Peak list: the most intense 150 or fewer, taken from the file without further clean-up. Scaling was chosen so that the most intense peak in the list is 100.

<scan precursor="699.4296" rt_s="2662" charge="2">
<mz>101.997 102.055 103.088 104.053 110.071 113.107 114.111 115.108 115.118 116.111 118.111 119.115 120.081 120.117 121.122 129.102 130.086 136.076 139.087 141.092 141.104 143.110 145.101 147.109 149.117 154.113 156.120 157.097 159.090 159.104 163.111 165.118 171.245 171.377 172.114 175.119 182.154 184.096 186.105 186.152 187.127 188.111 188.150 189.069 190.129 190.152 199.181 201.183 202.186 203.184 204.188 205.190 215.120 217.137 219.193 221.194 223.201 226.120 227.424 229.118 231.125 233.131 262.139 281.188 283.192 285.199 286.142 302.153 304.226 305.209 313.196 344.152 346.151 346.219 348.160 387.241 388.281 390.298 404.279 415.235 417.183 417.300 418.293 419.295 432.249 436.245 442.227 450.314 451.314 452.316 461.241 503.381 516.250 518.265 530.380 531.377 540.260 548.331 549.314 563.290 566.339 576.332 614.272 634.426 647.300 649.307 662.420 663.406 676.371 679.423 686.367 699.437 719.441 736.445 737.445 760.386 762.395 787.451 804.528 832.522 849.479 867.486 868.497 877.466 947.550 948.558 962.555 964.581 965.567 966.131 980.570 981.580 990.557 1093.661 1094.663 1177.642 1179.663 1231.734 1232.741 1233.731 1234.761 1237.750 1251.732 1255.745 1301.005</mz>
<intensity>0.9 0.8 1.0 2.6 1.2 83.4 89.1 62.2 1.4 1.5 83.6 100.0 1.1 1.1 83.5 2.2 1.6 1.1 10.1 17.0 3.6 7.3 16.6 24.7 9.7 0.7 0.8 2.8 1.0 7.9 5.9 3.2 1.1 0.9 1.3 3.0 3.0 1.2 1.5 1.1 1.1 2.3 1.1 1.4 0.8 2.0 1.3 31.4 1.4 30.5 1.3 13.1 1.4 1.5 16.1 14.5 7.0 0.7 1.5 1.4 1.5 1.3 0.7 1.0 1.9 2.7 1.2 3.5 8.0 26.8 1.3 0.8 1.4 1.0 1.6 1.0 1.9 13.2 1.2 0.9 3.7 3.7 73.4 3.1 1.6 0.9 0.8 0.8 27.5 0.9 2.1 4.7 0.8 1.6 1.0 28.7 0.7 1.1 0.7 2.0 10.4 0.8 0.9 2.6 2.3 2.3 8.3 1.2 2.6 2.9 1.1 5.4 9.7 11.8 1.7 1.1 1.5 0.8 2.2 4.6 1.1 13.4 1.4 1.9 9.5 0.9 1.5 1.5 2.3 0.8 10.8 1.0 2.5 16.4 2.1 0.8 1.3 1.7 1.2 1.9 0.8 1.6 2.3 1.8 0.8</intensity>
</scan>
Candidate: (itraq8)-IIMGLDK(itraq8)
Match probability: 99%
Chemical formula: C49[13C]14H112N14[15N]2O16S; Theoretical neutral mass: 1396.8573 Da; Precursor mass error: -9.1 ppm; Bonds covered: 6 of 6; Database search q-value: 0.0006; Observed mass: 1396.845 Da; Residues the ladder does not order: none
Fragment annotation:
119.115: reporter ion
114.111: reporter ion
118.111: reporter ion
121.122: reporter ion
113.107: reporter ion
418.293: b1
115.108: reporter ion
531.377: b2
451.314: y1
305.209: cleaved tag
867.486: y5
390.298: a1
736.445: y4
980.570: y6
566.339: y2
719.441: b4
947.550: b6
662.420: b3
503.381: a2
832.522: b5
302.153: internal IMG
419.295: b1 M+1
679.423: y3
634.426: a3
104.053: immonium M
804.528: a5
737.445: y4 M+1
116.111: reporter ion
962.555: y6-H2O
115.118: reporter ion
868.497: y5 M+1
120.117: reporter ion
548.331: y2-H2O
849.479: y5-H2O
981.580: y6 M+1
452.316: y1 M+1
948.558: b6 M+1
415.235: internal IMGL
549.314: y2-NH3

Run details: The sample was sourced from Capra hircus. Experimental condition: strain: Anhui white goat; material: ovary; itraq mix: prepubertal and pubertal ovaries. Digestion of the proteins employed trypsin. The mass spectrometer was Q Exactive HF.